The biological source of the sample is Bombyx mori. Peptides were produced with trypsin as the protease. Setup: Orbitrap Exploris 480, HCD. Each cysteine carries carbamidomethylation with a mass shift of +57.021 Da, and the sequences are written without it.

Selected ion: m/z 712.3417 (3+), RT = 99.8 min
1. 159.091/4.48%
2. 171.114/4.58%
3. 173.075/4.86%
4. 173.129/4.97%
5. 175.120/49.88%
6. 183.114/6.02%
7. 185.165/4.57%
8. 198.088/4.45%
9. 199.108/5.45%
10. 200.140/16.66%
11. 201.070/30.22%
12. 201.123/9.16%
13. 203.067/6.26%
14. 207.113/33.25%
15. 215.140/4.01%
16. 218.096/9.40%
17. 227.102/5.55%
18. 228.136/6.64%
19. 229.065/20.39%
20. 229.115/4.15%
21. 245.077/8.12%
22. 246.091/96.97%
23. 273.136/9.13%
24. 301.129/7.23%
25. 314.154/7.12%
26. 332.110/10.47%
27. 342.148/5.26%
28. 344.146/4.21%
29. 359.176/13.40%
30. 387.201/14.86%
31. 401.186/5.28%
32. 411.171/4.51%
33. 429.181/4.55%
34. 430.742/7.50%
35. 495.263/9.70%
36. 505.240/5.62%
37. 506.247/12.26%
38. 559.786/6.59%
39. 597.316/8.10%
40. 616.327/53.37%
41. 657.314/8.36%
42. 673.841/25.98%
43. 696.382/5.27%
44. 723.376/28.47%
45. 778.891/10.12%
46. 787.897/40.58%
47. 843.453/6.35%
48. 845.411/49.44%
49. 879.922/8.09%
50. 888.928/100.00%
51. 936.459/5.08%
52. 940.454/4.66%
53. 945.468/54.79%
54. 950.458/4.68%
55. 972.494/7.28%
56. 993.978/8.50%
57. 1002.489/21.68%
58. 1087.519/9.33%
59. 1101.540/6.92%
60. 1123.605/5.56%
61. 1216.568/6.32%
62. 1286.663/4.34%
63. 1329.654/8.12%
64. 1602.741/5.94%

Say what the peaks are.
y1 175.120, y3 387.201, y7(2+) 430.742, y8(2+) 495.263, y9(2+) 559.786, y10(2+) 616.327, y11(2+) 673.841, y12(2+) 723.376, y13(2+) 787.897, y14(2+) 845.411, y15(2+) 888.928, y16(2+) 945.468, y17(2+) 1002.489, b2 246.091, b3 359.176, y5-NH3 597.316, y6-NH3 696.382, y7-NH3 843.453, y8-NH3 972.494, y9-NH3 1101.540, y11-NH3 1329.654, y13-H2O(2+) 778.891, y15-H2O(2+) 879.922, y16-H2O(2+) 936.459, y17-NH3(2+) 993.978, b2-NH3 229.065, b3-NH3 342.148, b4-NH3 429.181, a2 218.096, internal VA 171.114, internal LS-CO 173.129, internal LS-H2O 183.114, internal NL-CO 200.140, internal LS 201.123, internal SD 203.067, internal NL 228.136, internal DE 245.077, internal SDE 332.110, internal DEV 344.146

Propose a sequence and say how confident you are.
MNLSDEVDLEEFVARPDR
ID confidence: firm

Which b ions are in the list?
b2 and b3.